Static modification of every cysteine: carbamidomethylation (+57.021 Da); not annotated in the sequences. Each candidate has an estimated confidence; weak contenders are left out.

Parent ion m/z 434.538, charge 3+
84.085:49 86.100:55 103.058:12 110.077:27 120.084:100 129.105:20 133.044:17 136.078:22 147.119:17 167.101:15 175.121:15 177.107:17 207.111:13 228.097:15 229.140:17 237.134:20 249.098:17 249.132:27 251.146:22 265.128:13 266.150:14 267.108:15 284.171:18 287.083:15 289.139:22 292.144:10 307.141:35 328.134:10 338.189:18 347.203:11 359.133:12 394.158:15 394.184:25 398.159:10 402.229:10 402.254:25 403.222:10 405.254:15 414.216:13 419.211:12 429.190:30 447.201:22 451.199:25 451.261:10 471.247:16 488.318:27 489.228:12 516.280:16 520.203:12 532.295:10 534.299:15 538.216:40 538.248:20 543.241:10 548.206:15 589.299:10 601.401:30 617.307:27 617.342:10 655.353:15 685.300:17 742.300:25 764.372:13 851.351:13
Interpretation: KGCTLGFSGSCK (confidence 90%)
Modifications: only the fixed ones; Formula: C53H88N16O18S2; Monoisotopic mass: 1300.5904 Da; Bond coverage: 5 of 11; Organism: Helicobacter pylori; Neutral mass: 1300.592 Da
Assigned peaks: 307.141 [y(2) +CK], 451.199 [y(4) +GS], 685.300 [y(6) +FS], 447.201 [b(4)], 617.307 [b(6) +LG], 764.372 [b(7) +F], 429.190 [b(4)-H2O], 489.228 [b(10)-H2O^2+], 120.084 [F immonium], 133.044 [C(cam) immonium]

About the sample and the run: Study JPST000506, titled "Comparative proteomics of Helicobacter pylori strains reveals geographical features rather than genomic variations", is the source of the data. The sample: organism: Helicobacter pylori. Protein digestion was performed with trypsin.